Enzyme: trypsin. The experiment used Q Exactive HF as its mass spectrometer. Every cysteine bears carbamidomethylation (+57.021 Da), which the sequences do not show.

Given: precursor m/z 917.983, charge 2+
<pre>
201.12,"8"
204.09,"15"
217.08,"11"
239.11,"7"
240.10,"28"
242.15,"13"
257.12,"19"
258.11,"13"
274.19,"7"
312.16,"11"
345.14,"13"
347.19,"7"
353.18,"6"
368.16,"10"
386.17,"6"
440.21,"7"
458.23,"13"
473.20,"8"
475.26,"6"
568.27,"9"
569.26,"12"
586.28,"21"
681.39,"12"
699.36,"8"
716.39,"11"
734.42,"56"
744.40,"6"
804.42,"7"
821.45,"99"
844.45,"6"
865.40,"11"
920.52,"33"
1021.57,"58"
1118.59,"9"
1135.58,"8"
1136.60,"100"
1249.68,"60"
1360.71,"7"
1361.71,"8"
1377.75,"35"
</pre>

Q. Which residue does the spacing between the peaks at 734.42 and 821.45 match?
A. Observed difference: 87.03. Matching residue: serine (S). Residue mass: 87.03.

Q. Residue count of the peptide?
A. Number of residues: 16.

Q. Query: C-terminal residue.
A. It is arginine (R).

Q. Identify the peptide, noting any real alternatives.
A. LSEQQLDTVSPSYIVR - 0.99

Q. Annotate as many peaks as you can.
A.
201.12: b2+
217.08: internal SE
240.10: internal EQ-H2O
242.15: internal QL
257.12: internal QQ
258.11: internal EQ
274.19: y2+
312.16: b3-H2O+
345.14: internal SEQ
368.16: internal EQQ-H2O
386.17: internal EQQ
440.21: b4-H2O+
458.23: b4+
473.20: internal SEQQ
568.27: b5-H2O+
569.26: b5-NH3+
586.28: b5+
699.36: b6+
734.42: y6+
744.40: y13-H2O++
804.42: y7-NH3+
821.45: y7+
920.52: y8+
1021.57: y9+
1118.59: y10-H2O+
1136.60: y10+
1249.68: y11+
1360.71: y12-NH3+
1361.71: y12-NH3+ iso1
1377.75: y12+

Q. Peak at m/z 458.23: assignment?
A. At m/z 458.23: b4+, corresponding to the first 4 residues (LSEQ), charge 1+.

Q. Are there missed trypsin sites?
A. Missed sites: 0.

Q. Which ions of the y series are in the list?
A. y2, y6, y7, y8, y9, y10, y11 and y12.